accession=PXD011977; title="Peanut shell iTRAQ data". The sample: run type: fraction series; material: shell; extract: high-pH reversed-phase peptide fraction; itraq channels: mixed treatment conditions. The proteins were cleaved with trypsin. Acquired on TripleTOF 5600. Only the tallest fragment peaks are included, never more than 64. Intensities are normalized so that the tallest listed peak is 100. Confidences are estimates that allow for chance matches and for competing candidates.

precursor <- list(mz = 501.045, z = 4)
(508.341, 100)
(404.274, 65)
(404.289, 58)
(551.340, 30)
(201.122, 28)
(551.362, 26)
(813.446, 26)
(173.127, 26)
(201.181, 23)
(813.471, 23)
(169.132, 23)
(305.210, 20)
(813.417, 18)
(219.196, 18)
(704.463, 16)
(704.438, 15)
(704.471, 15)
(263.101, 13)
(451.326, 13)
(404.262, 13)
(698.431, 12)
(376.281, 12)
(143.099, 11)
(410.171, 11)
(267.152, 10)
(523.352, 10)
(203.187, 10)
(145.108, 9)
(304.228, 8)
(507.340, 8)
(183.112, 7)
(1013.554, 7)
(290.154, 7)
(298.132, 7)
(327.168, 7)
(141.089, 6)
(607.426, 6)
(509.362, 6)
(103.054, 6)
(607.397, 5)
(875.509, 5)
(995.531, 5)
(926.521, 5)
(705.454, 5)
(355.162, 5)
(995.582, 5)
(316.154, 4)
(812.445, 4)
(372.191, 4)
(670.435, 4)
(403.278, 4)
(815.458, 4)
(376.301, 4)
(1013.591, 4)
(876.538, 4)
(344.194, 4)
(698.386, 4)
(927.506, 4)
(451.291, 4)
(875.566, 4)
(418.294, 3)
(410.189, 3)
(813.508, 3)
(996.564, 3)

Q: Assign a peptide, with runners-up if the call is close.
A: (+304.21)-VFFDISIGNPVGK(+304.21) (firm)

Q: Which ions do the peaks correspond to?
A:
305.21  whole tag
376.28  a1
404.27  b1
410.17  FFD internal
451.33  y1
508.34  y2
523.35  a2
551.34  b2
607.40  y3
670.44  a3
698.43  b3
704.46  y4
813.45  b4
875.51  y6
926.52  b5
995.53  b6-H2O
1013.55  b6

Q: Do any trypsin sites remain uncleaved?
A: There are none.

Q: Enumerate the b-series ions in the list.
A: b1, b2, b3, b4, b5 and b6.